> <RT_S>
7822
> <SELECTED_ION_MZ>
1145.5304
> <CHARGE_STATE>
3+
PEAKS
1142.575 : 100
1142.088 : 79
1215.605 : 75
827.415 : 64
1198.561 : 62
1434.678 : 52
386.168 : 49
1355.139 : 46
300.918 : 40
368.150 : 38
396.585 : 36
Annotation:
  386.168 b4-H2O
  827.415 y7
  1142.088 y20^2
  1198.561 y10
  1215.605 y21^2
  1434.678 y24^2
Best match: SNTTYC[Carbamidomethyl]YDFPLAFETALELNWASQH[Carbamidomethyl]SGVR
Match probability: 0.35
Competing matches: another sequence or form (0.65)
Precursor neutral mass: 3433.569 Da

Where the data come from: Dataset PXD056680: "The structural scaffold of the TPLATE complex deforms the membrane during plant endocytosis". The sample was obtained from Arabidopsis thaliana. Enzyme used for proteolysis: trypsin.